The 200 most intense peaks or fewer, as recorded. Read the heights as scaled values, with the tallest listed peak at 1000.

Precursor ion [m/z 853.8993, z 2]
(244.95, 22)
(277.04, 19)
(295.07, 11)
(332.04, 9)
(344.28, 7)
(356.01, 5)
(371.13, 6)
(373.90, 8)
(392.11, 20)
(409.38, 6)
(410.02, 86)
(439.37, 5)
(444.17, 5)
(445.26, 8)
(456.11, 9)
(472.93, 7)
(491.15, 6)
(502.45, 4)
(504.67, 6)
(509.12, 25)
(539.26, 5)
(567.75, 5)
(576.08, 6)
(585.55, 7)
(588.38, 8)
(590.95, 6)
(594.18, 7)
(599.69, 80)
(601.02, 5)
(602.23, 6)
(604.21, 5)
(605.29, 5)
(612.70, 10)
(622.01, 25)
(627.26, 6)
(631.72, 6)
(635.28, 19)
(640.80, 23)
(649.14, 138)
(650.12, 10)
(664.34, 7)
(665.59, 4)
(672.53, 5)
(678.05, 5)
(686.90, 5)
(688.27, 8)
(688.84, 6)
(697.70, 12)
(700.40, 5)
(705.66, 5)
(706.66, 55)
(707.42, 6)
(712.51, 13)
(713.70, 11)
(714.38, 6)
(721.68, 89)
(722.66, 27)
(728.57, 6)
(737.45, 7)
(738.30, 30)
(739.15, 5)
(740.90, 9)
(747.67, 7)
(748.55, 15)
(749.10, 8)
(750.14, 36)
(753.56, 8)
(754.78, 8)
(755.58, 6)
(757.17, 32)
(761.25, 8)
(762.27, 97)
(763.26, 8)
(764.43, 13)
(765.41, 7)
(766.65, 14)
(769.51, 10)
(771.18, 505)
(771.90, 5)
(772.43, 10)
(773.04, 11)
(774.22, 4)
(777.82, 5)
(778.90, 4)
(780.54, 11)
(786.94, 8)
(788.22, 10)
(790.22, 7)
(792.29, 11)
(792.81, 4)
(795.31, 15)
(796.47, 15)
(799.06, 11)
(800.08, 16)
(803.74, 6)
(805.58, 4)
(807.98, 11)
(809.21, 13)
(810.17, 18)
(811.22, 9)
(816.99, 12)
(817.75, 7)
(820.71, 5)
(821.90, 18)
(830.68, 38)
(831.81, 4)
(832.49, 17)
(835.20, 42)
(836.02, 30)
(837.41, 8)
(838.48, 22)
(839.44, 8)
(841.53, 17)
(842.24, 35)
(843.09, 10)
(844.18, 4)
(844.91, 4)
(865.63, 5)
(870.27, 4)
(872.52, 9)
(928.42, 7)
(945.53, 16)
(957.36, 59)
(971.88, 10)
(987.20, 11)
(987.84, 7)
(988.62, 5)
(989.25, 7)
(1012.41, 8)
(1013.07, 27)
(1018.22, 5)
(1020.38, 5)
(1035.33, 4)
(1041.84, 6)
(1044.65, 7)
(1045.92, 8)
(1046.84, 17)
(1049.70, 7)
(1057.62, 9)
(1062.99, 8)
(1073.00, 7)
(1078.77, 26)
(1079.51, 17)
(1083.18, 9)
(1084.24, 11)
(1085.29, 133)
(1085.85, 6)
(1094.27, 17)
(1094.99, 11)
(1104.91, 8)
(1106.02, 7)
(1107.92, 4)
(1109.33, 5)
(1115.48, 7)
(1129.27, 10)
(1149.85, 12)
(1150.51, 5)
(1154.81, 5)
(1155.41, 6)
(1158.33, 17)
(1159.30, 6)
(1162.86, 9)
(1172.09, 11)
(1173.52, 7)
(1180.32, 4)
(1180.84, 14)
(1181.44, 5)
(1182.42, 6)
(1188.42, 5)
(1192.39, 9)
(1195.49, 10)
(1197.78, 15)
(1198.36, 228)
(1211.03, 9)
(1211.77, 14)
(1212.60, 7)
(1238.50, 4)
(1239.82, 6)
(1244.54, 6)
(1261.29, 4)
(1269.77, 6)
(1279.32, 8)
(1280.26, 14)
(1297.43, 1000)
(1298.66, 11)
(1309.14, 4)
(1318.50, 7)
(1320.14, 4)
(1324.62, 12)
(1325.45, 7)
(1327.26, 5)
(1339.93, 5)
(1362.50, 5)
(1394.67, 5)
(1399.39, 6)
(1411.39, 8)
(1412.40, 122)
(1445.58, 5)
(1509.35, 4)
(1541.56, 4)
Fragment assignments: 244.95 is b(2)-18; 410.02 is y(3); 509.12 is y(4); 599.69 is b(10)^2; 622.01 is y(5); 649.14 is b(11)^2; 706.66 is b(12)^2; 750.14 is y(6); 762.27 is b(13)-18^2; 771.18 is b(13)^2; 842.24 is b(7); 843.09 is b(7) 13C; 957.36 is b(8); 1085.29 is b(9); 1198.36 is b(10); 1297.43 is b(11); 1412.40 is b(12)
Proposed sequence: DFSIEHLDQLVDEF (prob. 99%)
Calculated mass: 1705.7835 Da
Peptide ends: one end was not made by the enzyme
Order not fixed by the main ion series: D1-L7

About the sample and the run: Species listed for the study: Halobacterium salinarum and Homo sapiens. The study monitors systematic precursor mass shifts in high-resolution LC-MS/MS proteomics data, using tryptic digests of Halobacterium salinarum NRC-1 lysates, including a gas vesicle-depleted lysate, and human lung adenocarcinoma cell line lysates. This run is a gas vesicle-depleted lysate of H. salinarum NRC-1. Sample details: strain: NRC-1; material: gas vesicle-depleted cell lysate; medium: complex Halobacterium medium with trace metals (CM+). The protein sample was treated with trypsin for digestion. Fragment spectra were generated by CID and measured on LTQ Orbitrap. Fragment masses are of low resolution, good to about 0.5 m/z.